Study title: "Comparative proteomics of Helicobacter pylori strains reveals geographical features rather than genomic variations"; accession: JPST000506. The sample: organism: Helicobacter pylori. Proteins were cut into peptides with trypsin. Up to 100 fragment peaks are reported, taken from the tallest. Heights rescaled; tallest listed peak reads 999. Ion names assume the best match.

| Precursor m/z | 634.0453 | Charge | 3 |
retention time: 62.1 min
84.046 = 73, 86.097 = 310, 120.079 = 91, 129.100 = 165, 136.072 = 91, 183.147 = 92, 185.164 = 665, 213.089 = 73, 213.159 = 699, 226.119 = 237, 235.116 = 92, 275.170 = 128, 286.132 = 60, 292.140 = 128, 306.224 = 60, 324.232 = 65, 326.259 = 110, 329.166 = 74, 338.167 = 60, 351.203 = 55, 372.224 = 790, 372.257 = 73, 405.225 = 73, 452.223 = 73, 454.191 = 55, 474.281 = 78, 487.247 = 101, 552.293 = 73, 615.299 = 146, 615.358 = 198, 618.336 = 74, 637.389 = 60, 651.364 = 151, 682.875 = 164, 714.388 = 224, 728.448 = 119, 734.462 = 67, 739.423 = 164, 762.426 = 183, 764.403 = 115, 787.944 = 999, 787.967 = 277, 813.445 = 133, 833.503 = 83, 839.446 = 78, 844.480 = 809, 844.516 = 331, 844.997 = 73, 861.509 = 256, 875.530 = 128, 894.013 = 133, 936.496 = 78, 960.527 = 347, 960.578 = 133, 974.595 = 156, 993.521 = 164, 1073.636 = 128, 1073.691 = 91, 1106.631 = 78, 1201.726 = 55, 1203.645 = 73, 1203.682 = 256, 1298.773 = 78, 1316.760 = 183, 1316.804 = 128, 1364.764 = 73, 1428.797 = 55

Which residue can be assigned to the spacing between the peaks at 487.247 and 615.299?
Gap: 128.052 | Match: glutamine (Q) | Residue mass: 128.059

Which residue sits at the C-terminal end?
K = lysine.

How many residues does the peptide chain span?
The peptide has 17 residues.

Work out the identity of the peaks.
* 275.170 = y2
* 372.224 = y3
* 487.247 = y4
* 615.299 = y5
* 714.388 = y6
* 813.445 = y7
* 960.527 = y8
* 682.875 = y12 2+
* 739.423 = y13 2+
* 787.944 = y14 2+
* 844.480 = y15 2+
* 894.013 = y16 2+
* 213.159 = b2
* 185.164 = a2
* 213.089 = internal-DP
* 226.119 = internal-PQ
* 292.140 = internal-GPH
* 405.225 = internal-LGPH
* 615.358 = internal-PLGPHL
* 86.097 = L/I immonium
* 120.079 = F immonium

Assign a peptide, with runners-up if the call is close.
- IVLPLGPHLFVVQDPQK (secure)

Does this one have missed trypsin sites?
Missed sites: 0.